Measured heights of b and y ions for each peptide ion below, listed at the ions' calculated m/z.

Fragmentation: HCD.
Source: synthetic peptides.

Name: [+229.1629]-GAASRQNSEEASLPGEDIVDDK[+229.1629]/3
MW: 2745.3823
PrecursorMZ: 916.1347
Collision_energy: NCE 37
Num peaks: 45
287.192 40 b_1
336.703 40 b_5++
358.229 50 b_2
376.276 779 y_1
400.732 20 b_6++
429.266 60 b_3
457.754 30 b_7++
491.303 519 y_2
501.270 30 b_8++
516.298 40 b_4
565.791 160 b_9++
606.330 430 y_3
608.817 150 y_9++
630.312 440 b_10++
665.831 380 b_11++
672.399 30 b_5
705.398 400 y_4
709.347 999 b_12++
765.889 310 b_13++
800.458 20 b_6
814.416 30 b_14++
818.482 250 y_5
842.926 50 b_15++
907.448 60 b_16++
914.501 20 b_7
933.509 130 y_6
964.961 280 b_17++
1001.533 10 b_8
1021.503 40 b_18++
1062.552 60 y_7
1071.037 20 b_19++
1119.573 140 y_8
1128.551 40 b_20++
1130.575 40 b_9
1186.064 40 b_21++
1195.088 20 y_20++
1216.626 430 y_9
1259.618 90 b_10
1329.710 30 y_10
1330.655 40 b_11
1416.742 20 y_11
1417.687 110 b_12
1487.779 20 y_12
1530.771 110 b_13
1928.915 10 b_17

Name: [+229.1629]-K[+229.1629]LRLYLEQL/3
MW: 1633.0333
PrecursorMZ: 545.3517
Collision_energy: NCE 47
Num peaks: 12
132.102 999 y_1
260.160 43 y_2
294.218 239 b_1++
350.760 304 b_2++
428.810 782 b_3++
485.352 348 b_4++
566.884 803 b_5++
587.428 174 b_1
623.426 326 b_6++
687.947 304 b_7++
700.512 65 b_2
1132.761 43 b_5

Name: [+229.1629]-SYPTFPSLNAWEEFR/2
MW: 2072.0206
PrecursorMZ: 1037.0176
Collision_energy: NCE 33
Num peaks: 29
175.119 150 y_1
317.202 689 b_1
322.187 300 y_2
451.230 120 y_3
480.266 999 b_2
577.318 30 b_3
580.273 40 y_4
624.804 30 y_10++
678.366 200 b_4
698.338 20 y_11++
766.352 40 y_5
825.434 340 b_5
837.389 50 y_6
878.920 50 y_14++
922.487 10 b_6
951.432 50 y_7
1009.519 40 b_7
1064.516 20 y_8
1122.603 30 b_8
1151.548 40 y_9
1236.646 30 b_9
1248.601 380 y_10
1307.683 40 b_10
1395.669 70 y_11
1493.763 10 b_11
1496.717 40 y_12
1593.770 270 y_13
1751.848 10 b_13
1756.833 30 y_14

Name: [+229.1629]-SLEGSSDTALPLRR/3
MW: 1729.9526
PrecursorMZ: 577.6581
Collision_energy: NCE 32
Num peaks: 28
175.119 260 y_1
271.182 180 y_4++
317.202 50 b_1
327.724 80 y_5++
331.220 10 y_2
363.243 40 y_6++
413.767 999 y_7++
430.286 60 b_2
444.304 20 y_3
471.280 20 y_8++
514.796 20 y_9++
541.357 360 y_4
558.312 20 y_10++
559.329 160 b_3
586.823 150 y_11++
616.350 80 b_4
651.344 40 y_12++
654.441 40 y_5
703.382 110 b_5
707.886 60 y_13++
725.478 40 y_6
778.928 230 b_13++
790.414 60 b_6
826.526 30 y_7
905.441 509 b_7
1006.489 60 b_8
1077.526 160 b_9
1190.610 50 b_10

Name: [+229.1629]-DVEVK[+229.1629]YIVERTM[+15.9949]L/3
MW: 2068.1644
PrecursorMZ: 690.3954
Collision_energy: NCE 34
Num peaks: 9
345.197 666 b_1
444.266 166 b_2
515.321 500 b_5++
573.308 333 b_3
596.853 500 b_6++
653.395 999 b_7++
672.377 166 b_4
702.929 333 b_8++
767.450 333 b_9++

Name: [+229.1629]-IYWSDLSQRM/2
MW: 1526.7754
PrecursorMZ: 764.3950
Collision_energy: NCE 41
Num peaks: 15
150.058 40 y_1
306.159 60 y_2
343.254 999 b_1
434.218 60 y_3
506.318 310 b_2
521.250 50 y_4
634.334 430 y_5
692.397 80 b_3
779.429 50 b_4
836.393 50 y_7
894.456 420 b_5
1007.540 30 b_6
1022.472 60 y_8
1094.572 30 b_7
1185.536 70 y_9

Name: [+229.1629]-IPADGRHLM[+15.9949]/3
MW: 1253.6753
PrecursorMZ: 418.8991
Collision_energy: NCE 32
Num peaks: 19
166.053 240 y_1
279.137 60 y_2
315.163 70 y_5++
343.254 999 b_1
372.677 60 y_6++
416.196 20 y_3
420.250 290 b_6++
440.307 30 b_2
456.721 30 y_8++
488.780 330 b_7++
511.344 80 b_3
545.322 90 b_8++
626.371 160 b_4
629.319 60 y_5
683.393 20 b_5
744.346 180 y_6
815.383 50 y_7
839.494 60 b_6
912.436 20 y_8

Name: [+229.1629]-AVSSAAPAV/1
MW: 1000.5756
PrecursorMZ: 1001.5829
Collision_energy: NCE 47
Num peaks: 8
189.123 30 y_2
286.176 40 y_3
301.207 999 b_1
400.276 450 b_2
487.308 509 b_3
574.340 370 b_4
645.377 70 b_5
716.414 10 b_6

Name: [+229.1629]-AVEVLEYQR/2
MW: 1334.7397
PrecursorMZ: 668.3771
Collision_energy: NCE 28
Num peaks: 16
175.119 829 y_1
301.207 719 b_1
303.178 80 y_2
400.276 390 b_2
466.241 839 y_3
529.318 609 b_3
595.283 100 y_4
628.387 629 b_4
708.367 170 y_5
741.471 460 b_5
807.436 270 y_6
870.513 999 b_6
936.479 240 y_7
1033.577 170 b_7
1035.547 270 y_8
1161.635 130 b_8

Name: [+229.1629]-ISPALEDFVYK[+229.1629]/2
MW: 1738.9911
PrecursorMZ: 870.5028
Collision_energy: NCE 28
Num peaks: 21
343.254 929 b_1
376.276 579 y_1
430.286 999 b_2
539.339 629 y_2
598.376 170 b_4
638.407 160 y_3
655.863 50 y_9++
699.379 120 y_10++
711.460 200 b_5
785.476 829 y_4
840.503 230 b_6
900.503 300 y_5
955.530 699 b_7
1029.545 230 y_6
1102.598 180 b_8
1142.630 100 y_7
1201.667 260 b_9
1213.667 80 y_8
1310.719 619 y_9
1364.730 170 b_10
1397.751 679 y_10

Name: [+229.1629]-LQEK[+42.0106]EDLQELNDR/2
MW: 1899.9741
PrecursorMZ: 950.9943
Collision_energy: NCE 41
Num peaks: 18
175.119 999 y_1
290.146 130 y_2
343.254 599 b_1
404.189 110 y_3
471.313 380 b_2
517.273 270 y_4
600.355 270 b_3
646.315 80 y_5
770.461 160 b_4
774.374 50 y_6
887.458 400 y_7
899.504 110 b_5
1002.485 60 y_8
1014.531 450 b_6
1127.615 60 b_7
1131.528 40 y_9
1255.673 20 b_8
1301.633 50 y_10